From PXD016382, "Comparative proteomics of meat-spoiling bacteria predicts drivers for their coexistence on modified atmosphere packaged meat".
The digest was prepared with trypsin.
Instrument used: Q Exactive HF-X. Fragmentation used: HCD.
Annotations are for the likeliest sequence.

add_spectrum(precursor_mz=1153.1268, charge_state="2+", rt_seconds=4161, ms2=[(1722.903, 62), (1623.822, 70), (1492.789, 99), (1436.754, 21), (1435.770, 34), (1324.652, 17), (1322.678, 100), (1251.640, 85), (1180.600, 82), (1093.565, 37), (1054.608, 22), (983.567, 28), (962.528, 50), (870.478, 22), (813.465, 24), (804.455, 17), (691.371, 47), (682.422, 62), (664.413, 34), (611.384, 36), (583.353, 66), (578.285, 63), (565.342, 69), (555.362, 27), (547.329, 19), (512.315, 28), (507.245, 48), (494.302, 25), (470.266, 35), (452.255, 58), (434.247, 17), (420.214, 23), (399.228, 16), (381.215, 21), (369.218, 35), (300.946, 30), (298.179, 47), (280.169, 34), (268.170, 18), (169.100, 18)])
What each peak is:
- y4, 420.214
- y5 +S, 507.245
- y6 +A, 578.285
- y7 +I, 691.371
- y8 +I, 804.455
- y10 +GT, 962.528
- y11 +M, 1093.565
- y12 +S, 1180.600
- y13 +A, 1251.640
- y14 +A, 1322.678
- y15 +L, 1435.770
- y16 +G, 1492.789
- y17 +M, 1623.822
- y18 +V, 1722.903
- b2 +AP, 169.100
- b3 +V, 268.170
- b4 +T, 369.218
- b5 +T, 470.266
- b6 +I, 583.353
- b7 +V, 682.422
- b8 +M, 813.465
- b9 +G, 870.478
- b10 +L, 983.567
- b11 +A, 1054.608
- b5-H2O, 452.255
- b6-H2O, 565.342
- b7-H2O, 664.413
- int. PVT-H2O, 280.169
- int. PVT, 298.179
- int. PVTT, 399.228
- int. PVTTI, 512.315
- int. PVTTIV, 611.384
Candidate peptides:
1. APVTTIVMGLAASMGTIIASSGEK | secure, 99%
Modified residues: none
Molecular formula: C99H173N25O33S2
Theoretical neutral mass: 2304.2069 Da
Matched intensity: 89%
Bonds covered: 18 of 23
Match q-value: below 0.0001
Measured neutral mass: 2304.239 Da
Order taken from the database: A1-P2, G15-T16, S21-K24